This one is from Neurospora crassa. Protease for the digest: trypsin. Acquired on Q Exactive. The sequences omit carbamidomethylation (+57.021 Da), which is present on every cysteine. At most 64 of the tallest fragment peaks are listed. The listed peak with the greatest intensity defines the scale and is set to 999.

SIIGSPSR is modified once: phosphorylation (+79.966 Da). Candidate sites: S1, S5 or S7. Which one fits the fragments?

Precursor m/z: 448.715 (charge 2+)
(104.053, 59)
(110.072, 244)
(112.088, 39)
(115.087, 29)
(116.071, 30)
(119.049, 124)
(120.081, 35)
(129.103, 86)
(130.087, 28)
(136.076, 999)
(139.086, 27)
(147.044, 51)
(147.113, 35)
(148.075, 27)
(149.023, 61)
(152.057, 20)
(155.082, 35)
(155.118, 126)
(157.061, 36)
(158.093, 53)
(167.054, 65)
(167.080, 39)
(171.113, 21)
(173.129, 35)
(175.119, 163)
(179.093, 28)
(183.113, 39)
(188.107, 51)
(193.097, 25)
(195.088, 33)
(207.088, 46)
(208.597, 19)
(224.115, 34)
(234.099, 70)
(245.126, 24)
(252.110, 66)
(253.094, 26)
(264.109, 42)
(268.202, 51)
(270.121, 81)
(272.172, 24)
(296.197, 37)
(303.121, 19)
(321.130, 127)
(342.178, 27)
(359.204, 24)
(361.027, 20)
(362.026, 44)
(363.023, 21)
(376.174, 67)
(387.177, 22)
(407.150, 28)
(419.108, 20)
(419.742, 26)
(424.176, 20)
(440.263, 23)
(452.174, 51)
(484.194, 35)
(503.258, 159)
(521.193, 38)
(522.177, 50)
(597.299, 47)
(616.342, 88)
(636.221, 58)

Placement on S1 fits y5 at 503.258 and y6 at 616.342; placement on S5 does not. Looking at y3 at 359.204, y5 at 503.258 and y6 at 616.342, the match is with S1, not with S7. The modification is on S1: S[Phospho]IIGSPSR.

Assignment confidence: high, 99%
Peak assignments: 112.088 imm R-17, 158.093 y1-17, 175.119 y1, 183.113 b2-98, 245.126 y2-17, 253.094 a2, 296.197 b3-98, 342.178 y3-17, 359.204 y3, 503.258 y5, 616.342 y6